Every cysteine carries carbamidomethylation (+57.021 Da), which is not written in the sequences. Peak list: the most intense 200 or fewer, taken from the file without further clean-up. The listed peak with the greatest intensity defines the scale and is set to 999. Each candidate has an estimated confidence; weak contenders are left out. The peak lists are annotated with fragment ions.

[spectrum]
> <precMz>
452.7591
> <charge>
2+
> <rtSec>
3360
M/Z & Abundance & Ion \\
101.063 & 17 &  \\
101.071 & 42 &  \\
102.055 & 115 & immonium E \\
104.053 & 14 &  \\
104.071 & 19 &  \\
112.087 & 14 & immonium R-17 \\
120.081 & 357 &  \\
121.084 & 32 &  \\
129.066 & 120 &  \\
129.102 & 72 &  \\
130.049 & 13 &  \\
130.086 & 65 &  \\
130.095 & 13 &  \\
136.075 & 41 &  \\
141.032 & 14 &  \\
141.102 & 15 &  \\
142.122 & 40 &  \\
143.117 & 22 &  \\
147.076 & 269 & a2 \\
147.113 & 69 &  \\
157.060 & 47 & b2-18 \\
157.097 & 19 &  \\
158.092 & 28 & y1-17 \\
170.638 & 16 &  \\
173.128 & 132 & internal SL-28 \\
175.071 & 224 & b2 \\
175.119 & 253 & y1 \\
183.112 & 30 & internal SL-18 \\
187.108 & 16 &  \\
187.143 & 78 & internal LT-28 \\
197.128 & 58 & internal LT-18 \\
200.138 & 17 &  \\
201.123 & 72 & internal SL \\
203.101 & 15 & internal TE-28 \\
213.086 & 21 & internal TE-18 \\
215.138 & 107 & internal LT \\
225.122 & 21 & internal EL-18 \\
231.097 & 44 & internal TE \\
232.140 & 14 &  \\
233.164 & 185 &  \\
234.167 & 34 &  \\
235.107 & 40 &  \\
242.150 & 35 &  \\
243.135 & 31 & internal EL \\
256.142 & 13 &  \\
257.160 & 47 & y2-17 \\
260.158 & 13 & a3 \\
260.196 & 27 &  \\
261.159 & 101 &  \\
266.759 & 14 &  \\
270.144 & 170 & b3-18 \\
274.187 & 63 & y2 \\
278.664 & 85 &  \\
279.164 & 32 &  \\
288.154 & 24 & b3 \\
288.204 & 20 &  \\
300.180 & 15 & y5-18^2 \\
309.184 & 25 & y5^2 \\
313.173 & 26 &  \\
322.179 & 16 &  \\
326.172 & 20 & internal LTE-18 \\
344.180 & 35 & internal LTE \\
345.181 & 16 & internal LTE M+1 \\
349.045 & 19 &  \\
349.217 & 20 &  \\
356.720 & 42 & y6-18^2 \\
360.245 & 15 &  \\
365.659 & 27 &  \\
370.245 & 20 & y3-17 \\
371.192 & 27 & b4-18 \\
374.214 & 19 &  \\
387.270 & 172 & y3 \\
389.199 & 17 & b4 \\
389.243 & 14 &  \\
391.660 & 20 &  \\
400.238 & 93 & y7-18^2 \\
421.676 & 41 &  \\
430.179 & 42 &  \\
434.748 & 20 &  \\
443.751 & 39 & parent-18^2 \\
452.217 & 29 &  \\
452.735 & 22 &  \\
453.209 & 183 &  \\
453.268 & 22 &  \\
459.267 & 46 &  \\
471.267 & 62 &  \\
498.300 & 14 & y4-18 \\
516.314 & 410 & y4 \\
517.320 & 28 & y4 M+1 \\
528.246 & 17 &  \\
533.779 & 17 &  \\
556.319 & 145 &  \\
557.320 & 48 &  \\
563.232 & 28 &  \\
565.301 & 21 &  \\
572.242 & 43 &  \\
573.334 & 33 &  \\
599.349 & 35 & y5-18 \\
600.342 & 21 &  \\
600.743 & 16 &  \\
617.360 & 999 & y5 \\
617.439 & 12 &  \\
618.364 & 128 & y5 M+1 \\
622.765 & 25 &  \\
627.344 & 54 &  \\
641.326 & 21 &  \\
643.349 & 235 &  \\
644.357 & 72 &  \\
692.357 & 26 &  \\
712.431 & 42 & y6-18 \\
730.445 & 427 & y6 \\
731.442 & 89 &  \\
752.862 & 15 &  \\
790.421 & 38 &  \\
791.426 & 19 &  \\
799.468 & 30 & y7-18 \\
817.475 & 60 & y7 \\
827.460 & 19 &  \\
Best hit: SSLTELVR
ID confidence: 0.99
Lower-ranked matches: -
Modifications: none | Formula: C38H69N11O14 | Monoisotopic mass: 903.5025 Da | Precursor mass error: +1.2 ppm | Matched intensity: 58% | Bond coverage: 7 of 7 | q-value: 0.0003 | Measured neutral mass: 903.504 Da

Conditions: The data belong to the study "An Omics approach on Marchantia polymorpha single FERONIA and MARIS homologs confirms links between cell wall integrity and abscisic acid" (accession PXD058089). Organism(s): Marchantia polymorpha. Experimental condition: run type: fraction series; material: thallus with rhizoids; pooled conditions: Tak-1, Tak-2, Mpfer-1, Mpmri-1; extract: strong cation exchange fractionation; fraction: SCX fraction 6. Digestion protease: trypsin. MS2 spectra: HCD, acquired on Q Exactive Plus.